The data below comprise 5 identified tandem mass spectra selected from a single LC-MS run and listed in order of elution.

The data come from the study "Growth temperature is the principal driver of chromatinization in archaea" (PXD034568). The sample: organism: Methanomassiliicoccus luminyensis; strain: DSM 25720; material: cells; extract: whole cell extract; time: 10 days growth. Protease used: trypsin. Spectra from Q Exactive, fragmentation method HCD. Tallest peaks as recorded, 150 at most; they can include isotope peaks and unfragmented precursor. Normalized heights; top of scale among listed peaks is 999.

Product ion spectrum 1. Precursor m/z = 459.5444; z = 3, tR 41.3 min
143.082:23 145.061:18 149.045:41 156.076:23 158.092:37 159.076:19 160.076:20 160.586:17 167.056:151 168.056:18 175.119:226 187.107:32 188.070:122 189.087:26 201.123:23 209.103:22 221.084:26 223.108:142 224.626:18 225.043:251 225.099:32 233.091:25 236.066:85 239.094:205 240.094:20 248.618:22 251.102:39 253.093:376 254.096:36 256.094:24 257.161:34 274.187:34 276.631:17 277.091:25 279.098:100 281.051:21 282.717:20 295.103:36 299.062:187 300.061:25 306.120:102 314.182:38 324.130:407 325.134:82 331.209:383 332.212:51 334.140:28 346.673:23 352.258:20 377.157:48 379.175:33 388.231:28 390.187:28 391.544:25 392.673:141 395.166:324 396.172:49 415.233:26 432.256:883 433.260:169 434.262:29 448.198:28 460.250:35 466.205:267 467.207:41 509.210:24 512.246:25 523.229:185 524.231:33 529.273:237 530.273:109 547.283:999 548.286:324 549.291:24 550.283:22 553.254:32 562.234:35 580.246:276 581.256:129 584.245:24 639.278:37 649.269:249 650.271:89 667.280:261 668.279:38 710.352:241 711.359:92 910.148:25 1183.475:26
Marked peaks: 175.119 is y1, 274.187 is y2, 331.209 is y3, 432.256 is y4, 547.283 is y5, 710.352 is y6, 253.093 is b2, 324.130 is b3, 395.166 is b4, 466.205 is b5, 523.229 is b6, 580.246 is b7, 667.280 is b8, 334.140 is b8++, 158.092 is y1-NH3, 257.161 is y2-NH3, 314.182 is y3-NH3, 415.233 is y4-NH3, 529.273 is y5-H2O, 346.673 is y6-H2O++, 390.187 is y7-H2O++, 306.120 is b3-H2O, 377.157 is b4-H2O, 448.198 is b5-H2O, 562.234 is b7-H2O, 649.269 is b8-H2O, 225.099 is a2, 143.082 is internal AA, 145.061 is internal GS, 159.076 is internal TG, 209.103 is internal HA, 223.108 is internal SY-CO, 233.091 is internal SY-H2O, 251.102 is internal SY, 279.098 is internal YD, 254.096 is b2 isotope, 325.134 is b3 isotope, 332.212 is y3 isotope, 396.172 is b4 isotope, 433.260 is y4 isotope, 434.262 is y4 2nd isotope, 467.207 is b5 isotope, 524.231 is b6 isotope, 530.273 is y5-H2O isotope, 548.286 is y5 isotope, 549.291 is y5 2nd isotope, 650.271 is b8-H2O isotope, 668.279 is b8 isotope, 711.359 is y6 isotope
Suggested sequence: DHAAAGGSYDTGVR
Confidence in the match: 99%
Alternative assignments: none close
PTMs: none | Share of listed intensity explained: 78% | Neutral mass: 1375.611 Da

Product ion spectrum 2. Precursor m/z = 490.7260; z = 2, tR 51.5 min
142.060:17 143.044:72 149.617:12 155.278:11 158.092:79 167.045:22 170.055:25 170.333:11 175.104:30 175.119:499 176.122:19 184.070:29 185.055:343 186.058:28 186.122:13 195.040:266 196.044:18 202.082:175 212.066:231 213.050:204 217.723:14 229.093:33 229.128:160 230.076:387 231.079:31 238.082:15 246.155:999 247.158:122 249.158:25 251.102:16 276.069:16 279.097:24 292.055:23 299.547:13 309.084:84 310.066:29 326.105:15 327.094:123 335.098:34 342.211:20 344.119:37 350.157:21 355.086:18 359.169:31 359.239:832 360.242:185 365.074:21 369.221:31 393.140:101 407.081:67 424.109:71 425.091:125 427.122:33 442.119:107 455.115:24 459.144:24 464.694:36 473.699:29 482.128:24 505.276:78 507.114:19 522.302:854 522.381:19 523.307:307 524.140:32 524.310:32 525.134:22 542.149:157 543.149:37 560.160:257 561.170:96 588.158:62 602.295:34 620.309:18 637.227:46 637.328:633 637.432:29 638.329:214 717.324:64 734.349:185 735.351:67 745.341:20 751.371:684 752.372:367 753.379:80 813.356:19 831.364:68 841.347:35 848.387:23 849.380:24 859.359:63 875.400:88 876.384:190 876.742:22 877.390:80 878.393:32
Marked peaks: 175.119 is y1, 246.155 is y2, 359.239 is y3, 522.302 is y4, 637.328 is y5, 751.371 is y6, 230.076 is b2, 344.119 is b3, 459.144 is b4, 158.092 is y1-NH3, 229.128 is y2-NH3, 342.211 is y3-NH3, 505.276 is y4-NH3, 734.349 is y6-NH3, 848.387 is y7-NH3, 212.066 is b2-H2O, 213.050 is b2-NH3, 326.105 is b3-H2O, 327.094 is b3-NH3, 442.119 is b4-NH3, 202.082 is a2, 229.093 is internal NN, 251.102 is internal DY-CO, 279.097 is internal DY, 393.140 is internal NDY, 176.122 is y1 isotope, 231.079 is b2 isotope, 247.158 is y2 isotope, 360.242 is y3 isotope, 523.307 is y4 isotope, 524.310 is y4 2nd isotope, 638.329 is y5 isotope, 735.351 is y6-NH3 isotope, 752.372 is y6 isotope, 753.379 is y6 2nd isotope
Suggested sequence: DNNDYIAR
Confidence in the match: 99%
Alternative assignments: none close
PTMs: none | Share of listed intensity explained: 71% | Neutral mass: 979.437 Da

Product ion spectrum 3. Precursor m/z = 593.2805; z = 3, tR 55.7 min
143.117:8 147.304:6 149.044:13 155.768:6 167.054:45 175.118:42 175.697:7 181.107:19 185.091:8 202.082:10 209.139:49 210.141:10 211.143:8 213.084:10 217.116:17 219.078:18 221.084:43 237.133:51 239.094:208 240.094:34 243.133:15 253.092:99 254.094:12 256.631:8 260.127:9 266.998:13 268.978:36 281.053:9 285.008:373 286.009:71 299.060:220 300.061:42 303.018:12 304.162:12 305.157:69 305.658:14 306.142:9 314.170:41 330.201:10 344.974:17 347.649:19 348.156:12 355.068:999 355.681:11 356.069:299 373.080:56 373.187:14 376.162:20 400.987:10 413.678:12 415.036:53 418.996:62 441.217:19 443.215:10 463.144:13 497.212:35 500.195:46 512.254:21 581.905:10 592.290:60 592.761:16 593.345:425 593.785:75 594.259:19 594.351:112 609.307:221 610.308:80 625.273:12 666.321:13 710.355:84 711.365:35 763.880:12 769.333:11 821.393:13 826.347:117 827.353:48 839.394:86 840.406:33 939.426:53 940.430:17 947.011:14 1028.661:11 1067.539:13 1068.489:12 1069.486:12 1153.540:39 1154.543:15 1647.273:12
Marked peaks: 175.118 is y1, 304.162 is y2, 441.217 is y3, 512.254 is y4, 256.631 is y4++, 609.307 is y5, 305.157 is y5++, 710.355 is y6, 355.681 is y6++, 839.394 is y7, 1153.540 is y11, 253.092 is b2, 497.212 is b4, 625.273 is b5, 769.333 is b7, 826.347 is b8, 413.678 is b8++, 939.426 is b9, 821.393 is y7-H2O, 347.649 is b6-H2O++, 376.162 is b7-H2O++, 202.082 is internal SGG, 373.187 is internal PFQ, 254.094 is b2 isotope, 305.658 is y5++ isotope, 610.308 is y5 isotope, 711.365 is y6 isotope, 827.353 is b8 isotope, 940.430 is b9 isotope, 1154.543 is y11 isotope
Suggested sequence: HDPFQSGGLETPAHER
Confidence in the match: 99%
Alternative assignments: none close
PTMs: none | Share of listed intensity explained: 24% | Neutral mass: 1776.820 Da

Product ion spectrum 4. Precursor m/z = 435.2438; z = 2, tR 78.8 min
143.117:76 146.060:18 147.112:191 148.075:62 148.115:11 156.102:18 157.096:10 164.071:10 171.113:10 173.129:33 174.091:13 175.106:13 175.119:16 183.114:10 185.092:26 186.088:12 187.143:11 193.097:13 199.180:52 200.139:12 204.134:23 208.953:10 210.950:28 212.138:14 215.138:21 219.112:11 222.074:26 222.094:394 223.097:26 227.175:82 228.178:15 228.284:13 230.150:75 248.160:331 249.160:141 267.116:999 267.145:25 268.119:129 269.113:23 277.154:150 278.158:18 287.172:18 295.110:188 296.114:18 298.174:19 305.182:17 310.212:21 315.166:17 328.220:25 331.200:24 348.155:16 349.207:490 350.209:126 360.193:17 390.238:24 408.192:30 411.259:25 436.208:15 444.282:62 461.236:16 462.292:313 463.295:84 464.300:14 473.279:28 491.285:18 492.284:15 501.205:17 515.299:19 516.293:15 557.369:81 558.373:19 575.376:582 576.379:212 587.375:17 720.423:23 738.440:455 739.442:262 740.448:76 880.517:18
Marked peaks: 147.112 is y1, 248.160 is y2, 349.207 is y3, 462.292 is y4, 575.376 is y5, 738.440 is y6, 295.110 is b2, 408.192 is b3, 230.150 is y2-H2O, 331.200 is y3-H2O, 444.282 is y4-H2O, 557.369 is y5-H2O, 720.423 is y6-H2O, 267.116 is a2, 187.143 is internal LT-CO, 199.180 is internal LL-CO, 215.138 is internal LT, 227.175 is internal LL, 249.160 is internal YL-CO, 277.154 is internal YL, 310.212 is internal LLT-H2O, 328.220 is internal LLT, 390.238 is internal YLL, 491.285 is internal YLLT, 148.115 is y1 isotope, 228.178 is internal LL isotope, 268.119 is a2 isotope, 278.158 is internal YL isotope, 296.114 is b2 isotope, 350.209 is y3 isotope, 463.295 is y4 isotope, 464.300 is y4 2nd isotope, 558.373 is y5-H2O isotope, 576.379 is y5 isotope, 739.442 is y6 isotope, 740.448 is y6 2nd isotope
Suggested sequence: MYLLTTK
Confidence in the match: 99%
Alternative assignments: none close
PTMs: none | Share of listed intensity explained: 81% | Neutral mass: 868.473 Da

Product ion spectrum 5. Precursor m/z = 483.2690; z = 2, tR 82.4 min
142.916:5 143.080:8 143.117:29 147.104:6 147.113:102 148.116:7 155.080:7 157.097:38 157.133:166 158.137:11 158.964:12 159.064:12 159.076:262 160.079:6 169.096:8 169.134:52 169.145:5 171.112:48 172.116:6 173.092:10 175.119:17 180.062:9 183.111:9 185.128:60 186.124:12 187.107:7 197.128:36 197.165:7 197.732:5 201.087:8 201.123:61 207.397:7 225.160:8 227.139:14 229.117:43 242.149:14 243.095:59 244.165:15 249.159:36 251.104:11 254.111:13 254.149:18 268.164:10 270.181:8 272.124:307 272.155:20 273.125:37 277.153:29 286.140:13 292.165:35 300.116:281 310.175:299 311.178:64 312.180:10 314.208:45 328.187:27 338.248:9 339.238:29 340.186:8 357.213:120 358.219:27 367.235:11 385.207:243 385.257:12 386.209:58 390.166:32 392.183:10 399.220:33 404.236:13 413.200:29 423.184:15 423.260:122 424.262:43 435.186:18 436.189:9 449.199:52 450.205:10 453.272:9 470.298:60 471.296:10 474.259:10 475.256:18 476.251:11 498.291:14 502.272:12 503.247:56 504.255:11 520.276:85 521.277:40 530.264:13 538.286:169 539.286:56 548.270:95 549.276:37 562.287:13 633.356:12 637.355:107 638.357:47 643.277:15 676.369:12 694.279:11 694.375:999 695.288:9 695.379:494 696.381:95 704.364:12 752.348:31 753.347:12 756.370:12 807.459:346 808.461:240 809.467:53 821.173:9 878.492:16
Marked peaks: 147.113 is y1, 310.175 is y2, 423.260 is y3, 538.286 is y4, 637.355 is y5, 694.375 is y6, 807.459 is y7, 404.236 is y7++, 878.492 is y8, 159.076 is b2, 292.165 is y2-H2O, 520.276 is y4-H2O, 676.369 is y6-H2O, 254.149 is b3-H2O, 244.165 is a3, 474.259 is precursor-H2O++, 143.117 is internal IG-CO, 157.097 is internal GV, 157.133 is internal AI-CO, 171.112 is internal IG, 185.128 is internal AI, 201.123 is internal DL-CO, 229.117 is internal DL, 242.149 is internal AIG, 249.159 is internal LY-CO, 270.181 is internal IGV, 272.124 is internal GVD, 277.153 is internal LY, 328.187 is internal VDL, 385.207 is internal IGVD, 392.183 is internal DLY, 148.116 is y1 isotope, 158.137 is internal AI-CO isotope, 160.079 is b2 isotope, 172.116 is internal IG isotope, 273.125 is internal GVD isotope, 311.178 is y2 isotope, 312.180 is y2 2nd isotope, 386.209 is internal IGVD isotope, 424.262 is y3 isotope, 521.277 is y4-H2O isotope, 539.286 is y4 isotope, 638.357 is y5 isotope, 695.379 is y6 isotope, 696.381 is y6 2nd isotope, 808.461 is y7 isotope, 809.467 is y7 2nd isotope
Suggested sequence: SAIGVDLYK
Confidence in the match: 99%
Alternative assignments: none close
PTMs: none | Share of listed intensity explained: 76% | Neutral mass: 964.523 Da